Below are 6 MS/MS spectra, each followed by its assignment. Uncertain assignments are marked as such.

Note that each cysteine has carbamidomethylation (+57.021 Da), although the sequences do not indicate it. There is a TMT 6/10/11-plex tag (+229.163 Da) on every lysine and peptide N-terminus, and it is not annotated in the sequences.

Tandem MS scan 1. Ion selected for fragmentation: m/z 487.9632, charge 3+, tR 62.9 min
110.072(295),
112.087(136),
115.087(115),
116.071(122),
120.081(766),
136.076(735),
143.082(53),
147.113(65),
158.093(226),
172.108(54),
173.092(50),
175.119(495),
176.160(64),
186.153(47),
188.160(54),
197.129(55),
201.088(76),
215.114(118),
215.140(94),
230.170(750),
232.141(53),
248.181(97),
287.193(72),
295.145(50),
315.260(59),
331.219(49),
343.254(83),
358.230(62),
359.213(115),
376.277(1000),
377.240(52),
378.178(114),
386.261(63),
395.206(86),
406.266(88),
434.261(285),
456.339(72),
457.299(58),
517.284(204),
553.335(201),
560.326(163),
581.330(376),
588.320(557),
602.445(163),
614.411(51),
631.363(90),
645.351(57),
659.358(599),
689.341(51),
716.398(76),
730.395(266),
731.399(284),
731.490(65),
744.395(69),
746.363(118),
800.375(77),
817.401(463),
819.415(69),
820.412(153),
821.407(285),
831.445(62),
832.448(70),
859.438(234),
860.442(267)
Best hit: ETGAAAELLK as its M+1 isotope
Estimated probability: 99%
Calculated mass: 1459.8652 Da
Fragment assignments: 230.170 is whole tag, 331.219 is a1, 359.213 is b1, 376.277 is y1, 517.284 is b3, 560.326 is a4, 588.320 is b4, 602.445 is y3, 631.363 is a5, 659.358 is b5, 730.395 is b6, 731.399 is b6 iso1, 731.490 is y4, 831.445 is a7, 832.448 is a7 iso1, 859.438 is b7, 860.442 is b7 iso1

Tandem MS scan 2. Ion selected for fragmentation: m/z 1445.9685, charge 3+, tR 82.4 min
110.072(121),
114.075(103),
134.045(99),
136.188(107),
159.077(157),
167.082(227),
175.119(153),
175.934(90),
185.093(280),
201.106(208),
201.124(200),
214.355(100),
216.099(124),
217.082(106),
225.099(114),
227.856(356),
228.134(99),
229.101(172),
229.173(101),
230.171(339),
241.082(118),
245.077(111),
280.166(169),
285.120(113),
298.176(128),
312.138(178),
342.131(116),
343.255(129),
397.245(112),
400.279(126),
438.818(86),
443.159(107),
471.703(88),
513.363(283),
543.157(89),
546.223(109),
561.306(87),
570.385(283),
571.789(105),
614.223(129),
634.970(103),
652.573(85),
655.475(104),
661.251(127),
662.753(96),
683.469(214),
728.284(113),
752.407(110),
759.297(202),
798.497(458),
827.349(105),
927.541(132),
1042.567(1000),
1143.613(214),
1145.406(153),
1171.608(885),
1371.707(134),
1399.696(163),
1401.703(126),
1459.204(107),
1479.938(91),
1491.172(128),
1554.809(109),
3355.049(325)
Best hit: LGLGIDEDEPMTTDDAQSAGDAPSLVEDTEDASHMEEVD as its M+2 isotope
Estimated probability: 90%
Calculated mass: 4332.8736 Da
Fragment assignments: 110.072 is H immonium, 134.045 is y1, 216.099 is internal-SAG, 228.134 is internal-GLG, 230.171 is whole tag, 280.166 is internal-PSL-H2O, 298.176 is internal-PSL, 342.131 is internal-DEP, 343.255 is b1, 397.245 is internal-PSLV, 400.279 is b2, 513.363 is b3, 546.223 is internal-PMTTD, 570.385 is b4, 655.475 is a5, 661.251 is internal-PMTTDD, 683.469 is b5, 759.297 is y6, 798.497 is b6, 927.541 is b7, 1042.567 is b8, 1143.613 is a9, 1171.608 is b9, 1371.707 is a11, 1399.696 is b11

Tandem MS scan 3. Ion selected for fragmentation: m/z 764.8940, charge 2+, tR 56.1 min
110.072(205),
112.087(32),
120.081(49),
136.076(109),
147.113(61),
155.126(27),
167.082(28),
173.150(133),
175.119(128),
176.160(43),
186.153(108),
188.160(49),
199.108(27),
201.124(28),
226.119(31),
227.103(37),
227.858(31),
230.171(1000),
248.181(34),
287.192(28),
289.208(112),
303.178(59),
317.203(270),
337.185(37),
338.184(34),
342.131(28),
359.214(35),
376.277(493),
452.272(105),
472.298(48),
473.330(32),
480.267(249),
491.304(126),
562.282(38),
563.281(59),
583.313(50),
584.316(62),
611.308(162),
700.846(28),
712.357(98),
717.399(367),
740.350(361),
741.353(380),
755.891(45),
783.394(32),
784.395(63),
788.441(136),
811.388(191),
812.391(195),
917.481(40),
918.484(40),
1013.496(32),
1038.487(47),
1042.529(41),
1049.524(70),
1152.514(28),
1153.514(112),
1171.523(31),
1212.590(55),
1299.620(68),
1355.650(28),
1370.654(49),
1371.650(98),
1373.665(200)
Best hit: SYMEAPEDK as its M+1 isotope
Estimated probability: 99%
Calculated mass: 1526.7692 Da
Fragment assignments: 136.076 is Y immonium, 199.108 is internal-PE-CO, 227.103 is internal-PE, 230.171 is whole tag, 289.208 is a1, 317.203 is b1, 342.131 is internal-PED, 376.277 is y1, 452.272 is a2, 480.267 is b2, 491.304 is y2, 583.313 is a3, 584.316 is a3 iso1, 611.308 is b3, 712.357 is a4, 717.399 is y4, 740.350 is b4, 741.353 is b4 iso1, 783.394 is a5, 784.395 is a5 iso1, 788.441 is y5, 811.388 is b5, 812.391 is b5 iso1, 917.481 is y6, 918.484 is y6 iso1, 1152.514 is b8, 1153.514 is b8 iso1

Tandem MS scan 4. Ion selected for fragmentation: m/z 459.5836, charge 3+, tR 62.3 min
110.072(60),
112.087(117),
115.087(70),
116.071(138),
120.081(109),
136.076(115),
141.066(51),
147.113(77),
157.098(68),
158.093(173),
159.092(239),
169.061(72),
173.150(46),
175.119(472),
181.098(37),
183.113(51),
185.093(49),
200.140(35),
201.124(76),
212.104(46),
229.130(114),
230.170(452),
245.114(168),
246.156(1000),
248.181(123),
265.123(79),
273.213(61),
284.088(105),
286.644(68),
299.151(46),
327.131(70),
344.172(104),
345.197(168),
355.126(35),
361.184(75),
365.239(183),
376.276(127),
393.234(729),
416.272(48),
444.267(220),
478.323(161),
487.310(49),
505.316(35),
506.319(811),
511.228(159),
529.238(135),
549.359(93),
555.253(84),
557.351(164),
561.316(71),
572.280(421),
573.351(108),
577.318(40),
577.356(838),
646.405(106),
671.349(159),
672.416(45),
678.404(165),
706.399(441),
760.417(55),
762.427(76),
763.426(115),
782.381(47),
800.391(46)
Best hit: YLAEVAT(-18.01)GDAR
Estimated probability: 50%
Could also be: YLAEVATGD(-18.01)AR (confidence 35%)
The site of the modification is ambiguous.
Fragment assignments, assuming the first: 112.087 is R-NH3 immonium, 136.076 is Y immonium, 141.066 is internal-T(-18.01)G, 158.093 is y1-NH3, 175.119 is y1, 181.098 is y3++, 212.104 is internal-AT(-18.01)G, 229.130 is y2-NH3, 230.170 is whole tag, 246.156 is y2, 286.644 is y6++, 327.131 is internal-AT(-18.01)GD, 361.184 is y3, 365.239 is a1, 393.234 is b1, 478.323 is a2, 506.319 is b2, 549.359 is a3, 555.253 is y6-NH3, 572.280 is y6, 577.356 is b3, 671.349 is y7, 678.404 is a4, 706.399 is b4, 782.381 is y8-H2O, 800.391 is y8

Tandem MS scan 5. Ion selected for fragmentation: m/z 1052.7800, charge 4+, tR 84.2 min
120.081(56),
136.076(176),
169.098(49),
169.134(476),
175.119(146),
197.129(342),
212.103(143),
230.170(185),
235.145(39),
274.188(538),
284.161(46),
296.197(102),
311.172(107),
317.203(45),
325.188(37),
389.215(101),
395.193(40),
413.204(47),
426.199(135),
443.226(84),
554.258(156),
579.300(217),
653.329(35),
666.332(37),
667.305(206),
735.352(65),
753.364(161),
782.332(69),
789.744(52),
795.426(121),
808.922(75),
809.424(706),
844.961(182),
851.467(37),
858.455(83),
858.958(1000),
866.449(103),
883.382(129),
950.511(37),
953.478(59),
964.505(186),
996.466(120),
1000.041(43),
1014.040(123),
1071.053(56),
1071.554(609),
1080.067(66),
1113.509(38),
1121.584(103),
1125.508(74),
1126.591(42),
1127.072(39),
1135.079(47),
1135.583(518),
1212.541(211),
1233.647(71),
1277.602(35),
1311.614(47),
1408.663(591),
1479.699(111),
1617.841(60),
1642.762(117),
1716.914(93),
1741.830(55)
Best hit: SFDSSISCFKVPNVDQPVVYAPVSELTDYDDVR as its M+1 isotope
Estimated probability: 99%
Calculated mass: 4206.0873 Da
Fragment assignments: 120.081 is F immonium, 136.076 is Y immonium, 169.098 is internal-AP, 169.134 is internal-VP-CO, 175.119 is y1, 197.129 is internal-VP, 212.103 is internal-PN, 230.170 is whole tag, 274.188 is y2, 284.161 is internal-PVS, 296.197 is internal-PVV, 311.172 is internal-VPN, 317.203 is b1, 325.188 is internal-QPV, 389.215 is y3, 413.204 is internal-PVSE, 426.199 is internal-PNVD, 554.258 is y9-H2O++, 579.300 is b3, 666.332 is b4, 667.305 is y5, 735.352 is b5-H2O, 753.364 is b5, 782.332 is y6, 809.424 is b10++, 858.958 is b11++, 866.449 is b6, 883.382 is y7, 953.478 is b7, 964.505 is b13++, 996.466 is y8, 1014.040 is b14++, 1071.554 is b15++, 1113.509 is b8, 1125.508 is y9, 1127.072 is b16-NH3++, 1135.583 is b16++, 1212.541 is y10, 1233.647 is b18++, 1311.614 is y11, 1408.663 is y12, 1479.699 is y13, 1617.841 is b10, 1642.762 is y14, 1716.914 is b11, 1741.830 is y15

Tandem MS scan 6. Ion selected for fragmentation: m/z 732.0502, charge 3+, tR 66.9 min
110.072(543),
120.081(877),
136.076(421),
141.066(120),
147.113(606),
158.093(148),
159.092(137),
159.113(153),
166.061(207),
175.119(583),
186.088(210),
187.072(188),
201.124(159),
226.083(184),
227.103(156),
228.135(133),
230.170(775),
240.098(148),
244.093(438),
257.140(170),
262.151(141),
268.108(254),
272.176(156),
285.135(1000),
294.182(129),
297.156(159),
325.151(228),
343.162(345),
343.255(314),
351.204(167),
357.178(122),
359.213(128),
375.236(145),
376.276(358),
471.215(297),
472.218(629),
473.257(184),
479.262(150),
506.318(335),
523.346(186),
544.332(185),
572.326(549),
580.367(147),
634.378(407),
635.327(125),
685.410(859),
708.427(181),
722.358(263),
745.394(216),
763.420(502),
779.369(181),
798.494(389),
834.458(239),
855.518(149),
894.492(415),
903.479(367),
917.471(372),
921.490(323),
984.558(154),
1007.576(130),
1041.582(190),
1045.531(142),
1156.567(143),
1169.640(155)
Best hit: IYQEASVQQGELNELSR as its M+1 isotope
Estimated probability: 99%
Calculated mass: 2192.1276 Da
Fragment assignments: 136.076 is Y immonium, 158.093 is y1-NH3, 175.119 is y1, 230.170 is whole tag, 262.151 is y2, 343.255 is b1, 357.178 is internal-ELN, 375.236 is y3, 506.318 is b2, 634.378 is b3, 763.420 is b4, 834.458 is b5, 903.479 is b6-H2O, 917.471 is y8, 921.490 is b6, 1045.531 is y9, 1156.567 is y10-NH3

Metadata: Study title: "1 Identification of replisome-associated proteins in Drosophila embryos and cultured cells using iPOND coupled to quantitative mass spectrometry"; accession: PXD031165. Material from Drosophila melanogaster was analysed. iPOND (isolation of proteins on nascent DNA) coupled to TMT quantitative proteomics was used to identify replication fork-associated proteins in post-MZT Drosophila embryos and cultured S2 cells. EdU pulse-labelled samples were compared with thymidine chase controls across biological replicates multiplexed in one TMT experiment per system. Sample conditions: extract: iPOND streptavidin pull-down of EdU-labelled nascent chromatin; multiplexed conditions: EdU pulse and thymidine chase replicates. The digestion used trypsin. Dissociation method: HCD.